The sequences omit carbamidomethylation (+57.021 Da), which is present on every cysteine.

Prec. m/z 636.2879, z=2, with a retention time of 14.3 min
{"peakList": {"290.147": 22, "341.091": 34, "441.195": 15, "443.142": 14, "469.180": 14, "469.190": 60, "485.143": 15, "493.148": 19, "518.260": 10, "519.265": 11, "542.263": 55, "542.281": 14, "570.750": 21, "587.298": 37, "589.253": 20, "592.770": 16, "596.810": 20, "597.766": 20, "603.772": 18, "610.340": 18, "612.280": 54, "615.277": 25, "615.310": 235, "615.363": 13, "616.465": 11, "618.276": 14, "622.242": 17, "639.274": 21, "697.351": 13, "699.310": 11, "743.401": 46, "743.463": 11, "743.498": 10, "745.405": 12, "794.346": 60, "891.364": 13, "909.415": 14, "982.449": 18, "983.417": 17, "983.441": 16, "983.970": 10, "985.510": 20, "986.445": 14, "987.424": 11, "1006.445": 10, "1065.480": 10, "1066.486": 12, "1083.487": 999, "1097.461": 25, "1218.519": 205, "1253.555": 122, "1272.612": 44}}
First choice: STPY[Phospho]KPIDDR [99%]
Modifications: phosphorylation on Y4
Formula: C52H83N14O21P
Calculated mass: 1270.5595 Da
Intensity explained: 59%
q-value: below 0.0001
Organism: Homo sapiens
Order taken from the database: I7-D8
Fragment matches:
1083.487: y8
615.310: y5
794.346: internal PY[Phospho]KPID
743.401: y6
587.298: p-98^2+
341.091: internal PY[Phospho]
1097.461: b9
290.147: y2
592.770: y9^2+
986.445: y7
1066.486: y8-18 isotope
518.260: y4
1065.480: y8-18

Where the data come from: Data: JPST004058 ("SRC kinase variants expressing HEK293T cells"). Biological source: Homo sapiens. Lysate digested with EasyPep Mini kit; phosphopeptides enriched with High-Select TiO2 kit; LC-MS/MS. Sample conditions: strain: HEK293T; material: cell lysate; extract: TiO2 phosphopeptide enrichment. Digestion of the proteins employed trypsin.